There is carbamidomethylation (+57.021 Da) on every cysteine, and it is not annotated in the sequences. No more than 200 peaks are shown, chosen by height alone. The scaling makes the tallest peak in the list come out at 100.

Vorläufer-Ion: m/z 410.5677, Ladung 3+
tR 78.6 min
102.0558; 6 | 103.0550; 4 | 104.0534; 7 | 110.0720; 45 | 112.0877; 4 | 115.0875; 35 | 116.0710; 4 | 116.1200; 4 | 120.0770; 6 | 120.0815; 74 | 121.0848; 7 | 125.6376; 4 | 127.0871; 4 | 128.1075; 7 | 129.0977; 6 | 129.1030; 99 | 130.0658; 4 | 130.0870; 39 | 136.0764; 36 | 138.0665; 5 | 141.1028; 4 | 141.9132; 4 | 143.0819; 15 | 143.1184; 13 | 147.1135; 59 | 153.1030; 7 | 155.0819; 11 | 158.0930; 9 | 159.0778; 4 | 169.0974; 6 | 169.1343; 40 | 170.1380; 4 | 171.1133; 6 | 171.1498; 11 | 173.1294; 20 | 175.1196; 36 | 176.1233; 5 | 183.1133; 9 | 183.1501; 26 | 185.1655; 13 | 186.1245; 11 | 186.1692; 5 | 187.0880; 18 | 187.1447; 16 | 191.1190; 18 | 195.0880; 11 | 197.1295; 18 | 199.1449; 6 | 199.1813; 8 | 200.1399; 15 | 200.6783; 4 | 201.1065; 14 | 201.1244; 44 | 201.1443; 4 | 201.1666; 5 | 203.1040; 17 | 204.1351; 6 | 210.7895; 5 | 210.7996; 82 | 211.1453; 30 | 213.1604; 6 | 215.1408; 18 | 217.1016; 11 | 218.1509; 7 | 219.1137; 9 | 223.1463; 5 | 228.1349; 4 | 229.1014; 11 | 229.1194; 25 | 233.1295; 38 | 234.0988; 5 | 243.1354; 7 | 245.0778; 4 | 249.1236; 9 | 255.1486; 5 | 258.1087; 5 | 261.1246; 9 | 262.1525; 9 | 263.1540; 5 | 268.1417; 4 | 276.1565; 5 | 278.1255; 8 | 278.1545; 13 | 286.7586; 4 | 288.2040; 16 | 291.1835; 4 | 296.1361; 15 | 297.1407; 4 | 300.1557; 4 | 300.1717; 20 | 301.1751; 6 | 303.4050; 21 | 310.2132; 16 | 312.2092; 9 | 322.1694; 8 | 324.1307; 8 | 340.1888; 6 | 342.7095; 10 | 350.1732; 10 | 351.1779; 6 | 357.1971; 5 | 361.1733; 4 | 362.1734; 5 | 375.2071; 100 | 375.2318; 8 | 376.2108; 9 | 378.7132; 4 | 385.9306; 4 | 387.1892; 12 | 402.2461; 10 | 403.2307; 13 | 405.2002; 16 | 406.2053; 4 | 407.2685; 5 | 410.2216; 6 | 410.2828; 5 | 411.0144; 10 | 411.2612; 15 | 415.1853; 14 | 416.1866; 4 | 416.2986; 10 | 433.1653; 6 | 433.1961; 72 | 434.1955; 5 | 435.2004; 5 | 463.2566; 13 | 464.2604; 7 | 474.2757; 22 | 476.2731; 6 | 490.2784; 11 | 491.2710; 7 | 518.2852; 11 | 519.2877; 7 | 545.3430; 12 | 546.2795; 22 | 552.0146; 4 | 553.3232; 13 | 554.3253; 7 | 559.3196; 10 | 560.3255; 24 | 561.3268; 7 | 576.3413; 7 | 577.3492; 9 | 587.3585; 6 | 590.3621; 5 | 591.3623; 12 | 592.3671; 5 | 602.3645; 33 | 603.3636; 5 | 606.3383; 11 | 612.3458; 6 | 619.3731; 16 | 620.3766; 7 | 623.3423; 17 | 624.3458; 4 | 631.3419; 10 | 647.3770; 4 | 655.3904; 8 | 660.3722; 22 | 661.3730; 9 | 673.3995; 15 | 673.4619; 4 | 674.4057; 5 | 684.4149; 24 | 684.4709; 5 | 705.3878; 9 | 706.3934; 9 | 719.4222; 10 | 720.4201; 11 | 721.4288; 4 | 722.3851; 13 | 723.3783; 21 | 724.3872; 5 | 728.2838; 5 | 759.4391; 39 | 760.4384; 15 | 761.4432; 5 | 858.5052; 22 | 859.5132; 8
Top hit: HGTHLPLVPMK
Match probability: 99%
Modifications: none; Elemental formula: C56H92N16O13S; Theoretical neutral mass: 1228.6750 Da; Intensity explained: 29%; Bond coverage: 9 of 10
Marked peaks: 375.2071: y3 | 129.1030: y1-18 | 433.1961: b4 | 147.1135: y1 | 110.0720: imm. H | 130.0870: y1-17 | 684.4149: y6 | 546.2795: b5 | 474.2757: y4 | 310.2132: PLV internal | 405.2002: a4 | 296.1361: b3 | 415.1853: b4-18 | 278.1545: y2 | 217.1016: b4^2 | 195.0880: b2 | 518.2852: a5 | 342.7095: y6^2 | 376.2108: y3+i | 261.1246: y2-17 | 322.1694: b6^2 | 278.1255: b3-18 | 104.0534: imm. M | 519.2877: a5+i | 587.3585: y5 | 357.1971: y3-18 | 407.2685: PLVP internal | 434.1955: b4+i | 406.2053: a4+i | 378.7132: b7^2 | 297.1407: b3+i | 268.1417: a3 | 416.1866: b4-18+i

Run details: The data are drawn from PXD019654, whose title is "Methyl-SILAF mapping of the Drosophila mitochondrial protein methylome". The sample comes from Drosophila melanogaster. Cleavage enzyme: trypsin. Fragmented using HCD.